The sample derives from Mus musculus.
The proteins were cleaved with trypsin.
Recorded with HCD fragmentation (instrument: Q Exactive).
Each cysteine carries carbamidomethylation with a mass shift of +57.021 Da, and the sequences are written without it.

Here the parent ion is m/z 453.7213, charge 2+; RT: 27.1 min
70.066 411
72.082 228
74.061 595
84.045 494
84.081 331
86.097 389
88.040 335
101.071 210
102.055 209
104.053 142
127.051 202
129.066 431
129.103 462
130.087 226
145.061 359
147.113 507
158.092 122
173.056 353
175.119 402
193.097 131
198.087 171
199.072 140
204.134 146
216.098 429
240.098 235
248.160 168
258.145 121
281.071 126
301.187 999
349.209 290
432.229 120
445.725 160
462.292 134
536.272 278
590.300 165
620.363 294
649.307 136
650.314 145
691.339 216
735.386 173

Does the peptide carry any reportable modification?
Negative.

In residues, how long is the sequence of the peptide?
9 residues in total.

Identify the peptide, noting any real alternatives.
TNTSAMPGK (almost certain, 99%)

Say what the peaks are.
y3 301.187
a1 74.061
y1 147.113
y1-H2O 129.103
b2 216.098
imm(P) 70.066
imm(K-NH3) 84.081
y1-NH3 130.087
y7 691.339
b2-H2O 198.087
y6 590.300
y2 204.134
imm(M) 104.053
b2-NH3 199.072
y4 432.229

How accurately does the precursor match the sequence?
Calculated m/z 453.7211 implies an error of +0.4 ppm.

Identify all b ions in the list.
b2.